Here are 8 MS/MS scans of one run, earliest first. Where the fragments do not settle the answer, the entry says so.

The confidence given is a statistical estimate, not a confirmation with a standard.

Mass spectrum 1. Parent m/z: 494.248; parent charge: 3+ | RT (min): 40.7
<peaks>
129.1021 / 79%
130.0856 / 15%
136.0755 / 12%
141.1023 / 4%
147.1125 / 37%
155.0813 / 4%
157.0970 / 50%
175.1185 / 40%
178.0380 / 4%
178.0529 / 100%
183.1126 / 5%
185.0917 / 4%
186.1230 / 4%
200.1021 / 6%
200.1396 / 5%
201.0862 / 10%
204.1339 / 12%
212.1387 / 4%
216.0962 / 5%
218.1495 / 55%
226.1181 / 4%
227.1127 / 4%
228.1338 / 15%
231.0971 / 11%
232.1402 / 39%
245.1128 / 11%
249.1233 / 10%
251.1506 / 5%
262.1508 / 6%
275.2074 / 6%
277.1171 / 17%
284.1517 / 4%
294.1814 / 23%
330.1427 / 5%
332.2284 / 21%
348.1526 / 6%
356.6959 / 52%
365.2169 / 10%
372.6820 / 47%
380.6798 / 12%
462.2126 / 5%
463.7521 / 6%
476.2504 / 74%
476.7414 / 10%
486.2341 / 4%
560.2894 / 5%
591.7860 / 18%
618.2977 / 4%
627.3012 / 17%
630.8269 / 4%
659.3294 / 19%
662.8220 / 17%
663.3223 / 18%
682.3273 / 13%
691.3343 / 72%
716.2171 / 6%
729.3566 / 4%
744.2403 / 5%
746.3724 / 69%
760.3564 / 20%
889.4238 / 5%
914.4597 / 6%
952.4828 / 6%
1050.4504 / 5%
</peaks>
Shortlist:
- VGAATETEM(ox)KDK(cam)K (0.50)
- VGAATETEM(ox)K(cam)DKK (0.15)
- VGAATETE(cam)M(ox)KDKK (0.05)
Same sequence; the site is what is uncertain.
Peak labels, assuming the first:
<peaks>
129.1021 / 79% "a2"
130.0856 / 15% "y1-17"
136.0755 / 12% "?"
141.1023 / 4% "?"
147.1125 / 37% "y1"
155.0813 / 4% "?"
157.0970 / 50% "b2"
175.1185 / 40% "?"
178.0380 / 4% "?"
178.0529 / 100% "?"
183.1126 / 5% "?"
185.0917 / 4% "?"
186.1230 / 4% "?"
200.1021 / 6% "int(GAA)"
200.1396 / 5% "a3"
201.0862 / 10% "?"
204.1339 / 12% "?"
212.1387 / 4% "?"
216.0962 / 5% "?"
218.1495 / 55% "?"
226.1181 / 4% "?"
227.1127 / 4% "?"
228.1338 / 15% "b3"
231.0971 / 11% "?"
232.1402 / 39% "?"
245.1128 / 11% "?"
249.1233 / 10% "?"
251.1506 / 5% "?"
262.1508 / 6% "?"
275.2074 / 6% "?"
277.1171 / 17% "?"
284.1517 / 4% "?"
294.1814 / 23% "?"
330.1427 / 5% "?"
332.2284 / 21% "y2"
348.1526 / 6% "?"
356.6959 / 52% "?"
365.2169 / 10% "?"
372.6820 / 47% "?"
380.6798 / 12% "?"
462.2126 / 5% "?"
463.7521 / 6% "?"
476.2504 / 74% "?"
476.7414 / 10% "y7^2"
486.2341 / 4% "?"
560.2894 / 5% "?"
591.7860 / 18% "y9^2"
618.2977 / 4% "y10-18^2"
627.3012 / 17% "y10^2"
630.8269 / 4% "y11-64^2"
659.3294 / 19% "?"
662.8220 / 17% "y11^2"
663.3223 / 18% "y11^2 iso1"
682.3273 / 13% "y12-18^2"
691.3343 / 72% "y12^2"
716.2171 / 6% "?"
729.3566 / 4% "?"
744.2403 / 5% "?"
746.3724 / 69% "?"
760.3564 / 20% "?"
889.4238 / 5% "?"
914.4597 / 6% "?"
952.4828 / 6% "y7"
1050.4504 / 5% "?"
</peaks>

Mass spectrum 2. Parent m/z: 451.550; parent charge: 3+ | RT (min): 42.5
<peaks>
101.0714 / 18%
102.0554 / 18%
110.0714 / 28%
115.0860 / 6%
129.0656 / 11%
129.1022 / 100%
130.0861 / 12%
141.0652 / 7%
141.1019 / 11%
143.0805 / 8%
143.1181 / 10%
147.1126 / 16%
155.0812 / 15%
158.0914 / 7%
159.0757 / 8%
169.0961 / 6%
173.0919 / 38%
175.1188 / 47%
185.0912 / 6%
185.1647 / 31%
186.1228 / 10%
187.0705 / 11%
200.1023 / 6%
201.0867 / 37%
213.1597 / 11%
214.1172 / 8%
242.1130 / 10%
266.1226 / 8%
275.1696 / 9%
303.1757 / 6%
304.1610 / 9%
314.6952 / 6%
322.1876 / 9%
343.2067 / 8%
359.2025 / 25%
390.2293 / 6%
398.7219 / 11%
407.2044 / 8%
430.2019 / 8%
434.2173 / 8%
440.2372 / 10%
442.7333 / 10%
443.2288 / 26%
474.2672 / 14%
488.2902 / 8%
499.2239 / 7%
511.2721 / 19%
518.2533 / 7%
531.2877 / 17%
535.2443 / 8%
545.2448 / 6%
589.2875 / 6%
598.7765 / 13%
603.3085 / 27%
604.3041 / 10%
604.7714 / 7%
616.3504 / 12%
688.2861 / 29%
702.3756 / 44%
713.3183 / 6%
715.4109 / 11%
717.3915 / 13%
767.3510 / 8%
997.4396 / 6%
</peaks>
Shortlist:
- (cam)-VGAATETEM(ox)KDK (0.70)
Peak labels:
<peaks>
101.0714 / 18% "?"
102.0554 / 18% "Imm-E"
110.0714 / 28% "?"
115.0860 / 6% "?"
129.0656 / 11% "?"
129.1022 / 100% "a1"
130.0861 / 12% "y1-17"
141.0652 / 7% "?"
141.1019 / 11% "?"
143.0805 / 8% "?"
143.1181 / 10% "?"
147.1126 / 16% "y1"
155.0812 / 15% "?"
158.0914 / 7% "?"
159.0757 / 8% "?"
169.0961 / 6% "?"
173.0919 / 38% "?"
175.1188 / 47% "?"
185.0912 / 6% "?"
185.1647 / 31% "?"
186.1228 / 10% "a2"
187.0705 / 11% "?"
200.1023 / 6% "?"
201.0867 / 37% "?"
213.1597 / 11% "?"
214.1172 / 8% "b2"
242.1130 / 10% "?"
266.1226 / 8% "?"
275.1696 / 9% "?"
303.1757 / 6% "?"
304.1610 / 9% "?"
314.6952 / 6% "?"
322.1876 / 9% "?"
343.2067 / 8% "?"
359.2025 / 25% "?"
390.2293 / 6% "y3"
398.7219 / 11% "?"
407.2044 / 8% "?"
430.2019 / 8% "?"
434.2173 / 8% "?"
440.2372 / 10% "?"
442.7333 / 10% "?"
443.2288 / 26% "?"
474.2672 / 14% "?"
488.2902 / 8% "?"
499.2239 / 7% "y8^2"
511.2721 / 19% "?"
518.2533 / 7% "?"
531.2877 / 17% "?"
535.2443 / 8% "?"
545.2448 / 6% "?"
589.2875 / 6% "?"
598.7765 / 13% "y11^2"
603.3085 / 27% "?"
604.3041 / 10% "?"
604.7714 / 7% "?"
616.3504 / 12% "?"
688.2861 / 29% "?"
702.3756 / 44% "?"
713.3183 / 6% "?"
715.4109 / 11% "?"
717.3915 / 13% "?"
767.3510 / 8% "y6"
997.4396 / 6% "y8"
</peaks>

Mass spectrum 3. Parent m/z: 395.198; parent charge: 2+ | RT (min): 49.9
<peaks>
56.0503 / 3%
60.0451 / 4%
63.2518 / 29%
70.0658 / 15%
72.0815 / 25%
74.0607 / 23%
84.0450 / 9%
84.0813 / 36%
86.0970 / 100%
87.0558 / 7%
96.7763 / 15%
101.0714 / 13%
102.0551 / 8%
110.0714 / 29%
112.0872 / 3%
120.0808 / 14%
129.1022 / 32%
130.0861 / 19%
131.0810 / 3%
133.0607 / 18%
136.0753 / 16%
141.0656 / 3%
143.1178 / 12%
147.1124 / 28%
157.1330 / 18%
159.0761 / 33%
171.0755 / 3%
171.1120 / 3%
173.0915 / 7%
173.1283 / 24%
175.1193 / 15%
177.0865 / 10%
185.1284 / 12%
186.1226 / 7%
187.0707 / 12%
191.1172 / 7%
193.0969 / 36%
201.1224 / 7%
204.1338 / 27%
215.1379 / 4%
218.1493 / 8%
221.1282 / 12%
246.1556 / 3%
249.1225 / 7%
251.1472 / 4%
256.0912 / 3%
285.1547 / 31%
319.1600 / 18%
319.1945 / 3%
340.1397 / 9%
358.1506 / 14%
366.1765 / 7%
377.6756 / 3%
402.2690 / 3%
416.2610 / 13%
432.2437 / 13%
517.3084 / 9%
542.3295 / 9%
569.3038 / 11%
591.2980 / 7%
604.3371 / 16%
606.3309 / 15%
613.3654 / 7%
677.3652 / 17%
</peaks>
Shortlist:
- GYHLN(deam)GK (0.99)
Share of listed intensity explained: 46%
Peak labels:
<peaks>
56.0503 / 3% "?"
60.0451 / 4% "?"
63.2518 / 29% "?"
70.0658 / 15% "?"
72.0815 / 25% "?"
74.0607 / 23% "?"
84.0450 / 9% "?"
84.0813 / 36% "Imm-K-17"
86.0970 / 100% "Imm-L/I"
87.0558 / 7% "?"
96.7763 / 15% "?"
101.0714 / 13% "?"
102.0551 / 8% "?"
110.0714 / 29% "Imm-H"
112.0872 / 3% "?"
120.0808 / 14% "?"
129.1022 / 32% "y1-18"
130.0861 / 19% "y1-17"
131.0810 / 3% "?"
133.0607 / 18% "?"
136.0753 / 16% "Imm-Y"
141.0656 / 3% "?"
143.1178 / 12% "?"
147.1124 / 28% "y1"
157.1330 / 18% "?"
159.0761 / 33% "?"
171.0755 / 3% "?"
171.1120 / 3% "?"
173.0915 / 7% "?"
173.1283 / 24% "?"
175.1193 / 15% "?"
177.0865 / 10% "?"
185.1284 / 12% "?"
186.1226 / 7% "y2-18"
187.0707 / 12% "?"
191.1172 / 7% "?"
193.0969 / 36% "a2"
201.1224 / 7% "?"
204.1338 / 27% "y2"
215.1379 / 4% "?"
218.1493 / 8% "?"
221.1282 / 12% "?"
246.1556 / 3% "?"
249.1225 / 7% "?"
251.1472 / 4% "?"
256.0912 / 3% "?"
285.1547 / 31% "y5^2"
319.1600 / 18% "y3"
319.1945 / 3% "?"
340.1397 / 9% "b3-18"
358.1506 / 14% "b3"
366.1765 / 7% "int(HLN(deam))"
377.6756 / 3% "?"
402.2690 / 3% "?"
416.2610 / 13% "?"
432.2437 / 13% "y4"
517.3084 / 9% "?"
542.3295 / 9% "?"
569.3038 / 11% "y5"
591.2980 / 7% "?"
604.3371 / 16% "?"
606.3309 / 15% "?"
613.3654 / 7% "?"
677.3652 / 17% "?"
</peaks>

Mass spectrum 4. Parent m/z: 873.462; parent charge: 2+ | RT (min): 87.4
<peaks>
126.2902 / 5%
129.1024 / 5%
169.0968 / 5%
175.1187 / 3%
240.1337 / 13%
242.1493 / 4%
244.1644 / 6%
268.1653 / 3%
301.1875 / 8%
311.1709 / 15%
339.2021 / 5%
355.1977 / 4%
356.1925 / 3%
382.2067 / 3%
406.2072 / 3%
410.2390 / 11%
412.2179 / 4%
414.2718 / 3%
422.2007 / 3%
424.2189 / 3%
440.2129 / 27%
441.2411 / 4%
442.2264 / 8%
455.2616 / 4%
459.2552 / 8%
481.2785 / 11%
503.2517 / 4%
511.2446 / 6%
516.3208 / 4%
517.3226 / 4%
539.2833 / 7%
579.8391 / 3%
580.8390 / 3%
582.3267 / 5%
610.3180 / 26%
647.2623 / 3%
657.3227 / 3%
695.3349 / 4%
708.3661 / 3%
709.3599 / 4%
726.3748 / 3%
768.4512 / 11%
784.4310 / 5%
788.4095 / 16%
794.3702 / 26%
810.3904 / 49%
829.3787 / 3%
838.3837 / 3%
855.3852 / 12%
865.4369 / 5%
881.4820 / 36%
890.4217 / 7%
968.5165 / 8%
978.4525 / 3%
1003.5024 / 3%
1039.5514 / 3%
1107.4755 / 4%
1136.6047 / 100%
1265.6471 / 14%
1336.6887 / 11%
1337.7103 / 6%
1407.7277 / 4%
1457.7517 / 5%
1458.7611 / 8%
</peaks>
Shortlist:
- VAPAAAEPASPPPAATATR (0.99)
Share of listed intensity explained: 56%
Peak labels:
<peaks>
126.2902 / 5% "?"
129.1024 / 5% "?"
169.0968 / 5% "int(AP)"
175.1187 / 3% "y1"
240.1337 / 13% "int(APA)"
242.1493 / 4% "?"
244.1644 / 6% "?"
268.1653 / 3% "b3"
301.1875 / 8% "?"
311.1709 / 15% "int(APAA)"
339.2021 / 5% "b4"
355.1977 / 4% "?"
356.1925 / 3% "?"
382.2067 / 3% "?"
406.2072 / 3% "?"
410.2390 / 11% "b5"
412.2179 / 4% "int(PAATA)"
414.2718 / 3% "?"
422.2007 / 3% "?"
424.2189 / 3% "?"
440.2129 / 27% "int(PAAAE)"
441.2411 / 4% "y9^2"
442.2264 / 8% "?"
455.2616 / 4% "?"
459.2552 / 8% "?"
481.2785 / 11% "b6"
503.2517 / 4% "?"
511.2446 / 6% "?"
516.3208 / 4% "?"
517.3226 / 4% "?"
539.2833 / 7% "?"
579.8391 / 3% "?"
580.8390 / 3% "?"
582.3267 / 5% "a7"
610.3180 / 26% "b7"
647.2623 / 3% "?"
657.3227 / 3% "?"
695.3349 / 4% "?"
708.3661 / 3% "?"
709.3599 / 4% "?"
726.3748 / 3% "?"
768.4512 / 11% "?"
784.4310 / 5% "y8"
788.4095 / 16% "y17^2"
794.3702 / 26% "?"
810.3904 / 49% "?"
829.3787 / 3% "?"
838.3837 / 3% "?"
855.3852 / 12% "?"
865.4369 / 5% "b10"
881.4820 / 36% "y9"
890.4217 / 7% "?"
968.5165 / 8% "y10"
978.4525 / 3% "?"
1003.5024 / 3% "?"
1039.5514 / 3% "y11"
1107.4755 / 4% "?"
1136.6047 / 100% "y12"
1265.6471 / 14% "y13"
1336.6887 / 11% "y14"
1337.7103 / 6% "?"
1407.7277 / 4% "y15"
1457.7517 / 5% "?"
1458.7611 / 8% "?"
</peaks>

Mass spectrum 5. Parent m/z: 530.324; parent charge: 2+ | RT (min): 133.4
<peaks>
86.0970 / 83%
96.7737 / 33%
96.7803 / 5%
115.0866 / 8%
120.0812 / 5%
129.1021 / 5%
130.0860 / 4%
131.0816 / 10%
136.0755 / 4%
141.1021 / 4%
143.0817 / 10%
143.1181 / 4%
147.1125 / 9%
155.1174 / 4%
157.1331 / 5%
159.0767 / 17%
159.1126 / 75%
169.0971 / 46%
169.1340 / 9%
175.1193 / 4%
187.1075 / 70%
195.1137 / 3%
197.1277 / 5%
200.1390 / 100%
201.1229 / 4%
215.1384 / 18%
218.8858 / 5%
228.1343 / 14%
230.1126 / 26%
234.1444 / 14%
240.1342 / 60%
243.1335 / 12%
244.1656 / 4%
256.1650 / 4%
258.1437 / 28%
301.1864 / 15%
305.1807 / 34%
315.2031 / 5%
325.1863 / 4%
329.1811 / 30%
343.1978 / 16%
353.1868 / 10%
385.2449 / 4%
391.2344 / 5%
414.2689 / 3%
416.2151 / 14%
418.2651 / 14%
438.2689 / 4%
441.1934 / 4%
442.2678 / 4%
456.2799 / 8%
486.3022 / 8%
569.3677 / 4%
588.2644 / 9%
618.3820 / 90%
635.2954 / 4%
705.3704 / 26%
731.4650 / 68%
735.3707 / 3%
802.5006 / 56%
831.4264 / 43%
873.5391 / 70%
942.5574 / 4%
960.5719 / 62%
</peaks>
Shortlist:
- VSAAISLIASK (0.99)
Share of listed intensity explained: 71%
Peak labels:
<peaks>
86.0970 / 83% "Imm-L/I"
96.7737 / 33% "?"
96.7803 / 5% "?"
115.0866 / 8% "int(AA-28)"
120.0812 / 5% "?"
129.1021 / 5% "y1-18"
130.0860 / 4% "y1-17"
131.0816 / 10% "int(SA-28)"
136.0755 / 4% "?"
141.1021 / 4% "?"
143.0817 / 10% "int(AA)"
143.1181 / 4% "?"
147.1125 / 9% "y1"
155.1174 / 4% "?"
157.1331 / 5% "?"
159.0767 / 17% "int(SA)"
159.1126 / 75% "a2"
169.0971 / 46% "b2-18"
169.1340 / 9% "?"
175.1193 / 4% "?"
187.1075 / 70% "b2"
195.1137 / 3% "?"
197.1277 / 5% "?"
200.1390 / 100% "?"
201.1229 / 4% "int(IS)"
215.1384 / 18% "?"
218.8858 / 5% "?"
228.1343 / 14% "?"
230.1126 / 26% "int(SAA)"
234.1444 / 14% "y2"
240.1342 / 60% "b3-18"
243.1335 / 12% "?"
244.1656 / 4% "?"
256.1650 / 4% "int(AAI)"
258.1437 / 28% "b3"
301.1864 / 15% "a4"
305.1807 / 34% "y3"
315.2031 / 5% "?"
325.1863 / 4% "?"
329.1811 / 30% "b4"
343.1978 / 16% "int(SAAI)"
353.1868 / 10% "?"
385.2449 / 4% "int(AISL)"
391.2344 / 5% "?"
414.2689 / 3% "a5"
416.2151 / 14% "?"
418.2651 / 14% "y4"
438.2689 / 4% "?"
441.1934 / 4% "?"
442.2678 / 4% "b5"
456.2799 / 8% "?"
486.3022 / 8% "?"
569.3677 / 4% "?"
588.2644 / 9% "?"
618.3820 / 90% "y6"
635.2954 / 4% "?"
705.3704 / 26% "?"
731.4650 / 68% "y7"
735.3707 / 3% "?"
802.5006 / 56% "y8"
831.4264 / 43% "?"
873.5391 / 70% "y9"
942.5574 / 4% "y10-18"
960.5719 / 62% "y10"
</peaks>

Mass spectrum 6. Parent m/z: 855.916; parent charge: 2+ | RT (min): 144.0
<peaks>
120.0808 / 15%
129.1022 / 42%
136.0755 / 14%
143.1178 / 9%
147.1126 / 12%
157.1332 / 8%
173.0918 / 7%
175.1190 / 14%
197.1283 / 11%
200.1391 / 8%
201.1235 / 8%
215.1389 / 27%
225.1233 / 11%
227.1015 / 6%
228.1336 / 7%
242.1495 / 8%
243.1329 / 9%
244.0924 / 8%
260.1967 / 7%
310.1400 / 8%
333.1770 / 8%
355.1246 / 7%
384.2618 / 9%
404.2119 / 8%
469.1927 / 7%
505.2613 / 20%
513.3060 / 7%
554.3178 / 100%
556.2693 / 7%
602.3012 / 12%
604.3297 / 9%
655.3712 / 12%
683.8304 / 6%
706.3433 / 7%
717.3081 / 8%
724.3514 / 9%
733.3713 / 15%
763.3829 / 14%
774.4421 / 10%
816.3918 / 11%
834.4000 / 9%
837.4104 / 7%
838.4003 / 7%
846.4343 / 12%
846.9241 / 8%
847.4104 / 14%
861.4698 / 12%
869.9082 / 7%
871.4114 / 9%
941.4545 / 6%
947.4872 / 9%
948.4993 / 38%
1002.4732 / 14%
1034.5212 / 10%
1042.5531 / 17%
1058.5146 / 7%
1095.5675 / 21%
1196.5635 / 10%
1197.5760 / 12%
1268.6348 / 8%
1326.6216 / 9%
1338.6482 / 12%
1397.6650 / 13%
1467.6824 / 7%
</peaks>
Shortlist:
- EIEN(deam)QFSSGLVTAGEK isolated at M+1 (0.85)
Share of listed intensity explained: 33%
Peak labels:
<peaks>
120.0808 / 15% "Imm-F"
129.1022 / 42% "y1-18"
136.0755 / 14% "?"
143.1178 / 9% "?"
147.1126 / 12% "y1"
157.1332 / 8% "?"
173.0918 / 7% "?"
175.1190 / 14% "?"
197.1283 / 11% "?"
200.1391 / 8% "?"
201.1235 / 8% "?"
215.1389 / 27% "a2"
225.1233 / 11% "b2-18"
227.1015 / 6% "?"
228.1336 / 7% "?"
242.1495 / 8% "?"
243.1329 / 9% "b2"
244.0924 / 8% "?"
260.1967 / 7% "?"
310.1400 / 8% "?"
333.1770 / 8% "y3"
355.1246 / 7% "?"
384.2618 / 9% "?"
404.2119 / 8% "y4"
469.1927 / 7% "b4-18"
505.2613 / 20% "y5"
513.3060 / 7% "?"
554.3178 / 100% "?"
556.2693 / 7% "?"
602.3012 / 12% "?"
604.3297 / 9% "y6"
655.3712 / 12% "?"
683.8304 / 6% "?"
706.3433 / 7% "?"
717.3081 / 8% "?"
724.3514 / 9% "?"
733.3713 / 15% "?"
763.3829 / 14% "?"
774.4421 / 10% "y8"
816.3918 / 11% "?"
834.4000 / 9% "?"
837.4104 / 7% "?"
838.4003 / 7% "?"
846.4343 / 12% "?"
846.9241 / 8% "?"
847.4104 / 14% "?"
861.4698 / 12% "y9"
869.9082 / 7% "?"
871.4114 / 9% "?"
941.4545 / 6% "?"
947.4872 / 9% "?"
948.4993 / 38% "y10"
1002.4732 / 14% "?"
1034.5212 / 10% "?"
1042.5531 / 17% "?"
1058.5146 / 7% "?"
1095.5675 / 21% "y11"
1196.5635 / 10% "?"
1197.5760 / 12% "?"
1268.6348 / 8% "?"
1326.6216 / 9% "?"
1338.6482 / 12% "y13"
1397.6650 / 13% "?"
1467.6824 / 7% "y14"
</peaks>

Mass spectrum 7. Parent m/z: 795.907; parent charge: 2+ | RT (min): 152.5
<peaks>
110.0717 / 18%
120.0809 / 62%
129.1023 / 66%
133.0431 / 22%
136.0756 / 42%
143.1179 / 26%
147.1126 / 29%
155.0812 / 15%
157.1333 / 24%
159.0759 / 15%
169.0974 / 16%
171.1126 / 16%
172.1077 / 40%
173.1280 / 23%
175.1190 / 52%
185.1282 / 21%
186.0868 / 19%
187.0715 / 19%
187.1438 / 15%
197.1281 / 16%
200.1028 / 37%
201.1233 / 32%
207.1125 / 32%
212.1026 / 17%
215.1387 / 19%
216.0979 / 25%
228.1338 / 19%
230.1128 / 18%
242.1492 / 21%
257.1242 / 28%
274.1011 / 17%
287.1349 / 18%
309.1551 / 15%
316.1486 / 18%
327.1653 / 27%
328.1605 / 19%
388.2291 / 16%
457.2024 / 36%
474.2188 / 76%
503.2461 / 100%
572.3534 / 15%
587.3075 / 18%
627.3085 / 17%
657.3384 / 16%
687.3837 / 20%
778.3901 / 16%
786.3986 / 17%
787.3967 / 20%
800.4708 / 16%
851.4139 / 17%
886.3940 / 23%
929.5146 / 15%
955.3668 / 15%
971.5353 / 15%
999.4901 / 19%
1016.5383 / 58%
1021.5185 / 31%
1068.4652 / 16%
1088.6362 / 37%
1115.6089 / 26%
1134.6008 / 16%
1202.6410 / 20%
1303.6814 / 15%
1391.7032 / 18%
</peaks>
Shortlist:
- (cam)-AAGAELGITYLPDDK (0.75)
Peak labels:
<peaks>
110.0717 / 18% "?"
120.0809 / 62% "?"
129.1023 / 66% "y1-18"
133.0431 / 22% "?"
136.0756 / 42% "Imm-Y"
143.1179 / 26% "?"
147.1126 / 29% "y1"
155.0812 / 15% "?"
157.1333 / 24% "?"
159.0759 / 15% "?"
169.0974 / 16% "?"
171.1126 / 16% "?"
172.1077 / 40% "a2"
173.1280 / 23% "?"
175.1190 / 52% "?"
185.1282 / 21% "?"
186.0868 / 19% "?"
187.0715 / 19% "?"
187.1438 / 15% "?"
197.1281 / 16% "?"
200.1028 / 37% "b2"
201.1233 / 32% "?"
207.1125 / 32% "?"
212.1026 / 17% "?"
215.1387 / 19% "?"
216.0979 / 25% "?"
228.1338 / 19% "?"
230.1128 / 18% "?"
242.1492 / 21% "?"
257.1242 / 28% "b3"
274.1011 / 17% "?"
287.1349 / 18% "?"
309.1551 / 15% "?"
316.1486 / 18% "?"
327.1653 / 27% "?"
328.1605 / 19% "b4"
388.2291 / 16% "?"
457.2024 / 36% "b5"
474.2188 / 76% "y4"
503.2461 / 100% "?"
572.3534 / 15% "?"
587.3075 / 18% "y5"
627.3085 / 17% "b7"
657.3384 / 16% "?"
687.3837 / 20% "?"
778.3901 / 16% "?"
786.3986 / 17% "?"
787.3967 / 20% "parent-17^2"
800.4708 / 16% "?"
851.4139 / 17% "y7"
886.3940 / 23% "?"
929.5146 / 15% "?"
955.3668 / 15% "?"
971.5353 / 15% "?"
999.4901 / 19% "?"
1016.5383 / 58% "?"
1021.5185 / 31% "y9"
1068.4652 / 16% "?"
1088.6362 / 37% "?"
1115.6089 / 26% "?"
1134.6008 / 16% "y10"
1202.6410 / 20% "?"
1303.6814 / 15% "?"
1391.7032 / 18% "y13"
</peaks>

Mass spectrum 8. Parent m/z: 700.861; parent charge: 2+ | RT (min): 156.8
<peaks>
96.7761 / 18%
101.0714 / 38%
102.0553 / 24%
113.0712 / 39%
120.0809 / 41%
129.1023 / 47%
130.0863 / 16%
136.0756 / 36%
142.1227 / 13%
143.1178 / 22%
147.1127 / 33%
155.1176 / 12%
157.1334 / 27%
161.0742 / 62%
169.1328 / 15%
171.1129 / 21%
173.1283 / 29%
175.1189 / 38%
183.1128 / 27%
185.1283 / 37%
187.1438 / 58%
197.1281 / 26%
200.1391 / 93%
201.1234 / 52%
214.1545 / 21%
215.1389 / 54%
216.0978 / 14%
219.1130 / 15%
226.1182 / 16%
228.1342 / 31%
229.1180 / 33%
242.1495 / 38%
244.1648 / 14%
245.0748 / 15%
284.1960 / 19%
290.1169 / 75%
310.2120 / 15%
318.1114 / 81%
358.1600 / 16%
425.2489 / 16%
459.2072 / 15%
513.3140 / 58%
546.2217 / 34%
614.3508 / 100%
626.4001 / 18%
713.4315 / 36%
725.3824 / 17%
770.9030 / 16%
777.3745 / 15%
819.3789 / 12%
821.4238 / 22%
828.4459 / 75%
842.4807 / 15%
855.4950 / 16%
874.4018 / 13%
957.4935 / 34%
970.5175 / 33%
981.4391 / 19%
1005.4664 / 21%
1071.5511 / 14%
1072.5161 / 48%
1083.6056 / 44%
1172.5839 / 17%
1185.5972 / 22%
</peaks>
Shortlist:
- ME(cam)LDLQPGDVVK (0.20)
- (cam)-MELDLQPGDVVK (0.15)
Same sequence; the site is what is uncertain.
Peak labels, assuming the first:
<peaks>
96.7761 / 18% "?"
101.0714 / 38% "Imm-Q"
102.0553 / 24% "?"
113.0712 / 39% "?"
120.0809 / 41% "?"
129.1023 / 47% "y1-18"
130.0863 / 16% "y1-17"
136.0756 / 36% "?"
142.1227 / 13% "?"
143.1178 / 22% "?"
147.1127 / 33% "y1"
155.1176 / 12% "?"
157.1334 / 27% "?"
161.0742 / 62% "?"
169.1328 / 15% "?"
171.1129 / 21% "?"
173.1283 / 29% "?"
175.1189 / 38% "?"
183.1128 / 27% "?"
185.1283 / 37% "?"
187.1438 / 58% "?"
197.1281 / 26% "?"
200.1391 / 93% "?"
201.1234 / 52% "?"
214.1545 / 21% "?"
215.1389 / 54% "?"
216.0978 / 14% "?"
219.1130 / 15% "?"
226.1182 / 16% "?"
228.1342 / 31% "?"
229.1180 / 33% "?"
242.1495 / 38% "?"
244.1648 / 14% "?"
245.0748 / 15% "?"
284.1960 / 19% "?"
290.1169 / 75% "a2"
310.2120 / 15% "?"
318.1114 / 81% "b2"
358.1600 / 16% "?"
425.2489 / 16% "?"
459.2072 / 15% "?"
513.3140 / 58% "?"
546.2217 / 34% "b4"
614.3508 / 100% "y6"
626.4001 / 18% "?"
713.4315 / 36% "?"
725.3824 / 17% "y7-17"
770.9030 / 16% "?"
777.3745 / 15% "?"
819.3789 / 12% "?"
821.4238 / 22% "?"
828.4459 / 75% "?"
842.4807 / 15% "?"
855.4950 / 16% "y8"
874.4018 / 13% "?"
957.4935 / 34% "?"
970.5175 / 33% "y9"
981.4391 / 19% "?"
1005.4664 / 21% "?"
1071.5511 / 14% "?"
1072.5161 / 48% "?"
1083.6056 / 44% "y10"
1172.5839 / 17% "?"
1185.5972 / 22% "?"
</peaks>

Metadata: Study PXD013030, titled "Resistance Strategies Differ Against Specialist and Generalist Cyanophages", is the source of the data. Experimental condition: organism: Synechococcus; treatment: cyanophage infection. Digestion: trypsin. MS instrument: Q Exactive | fragmentation: HCD.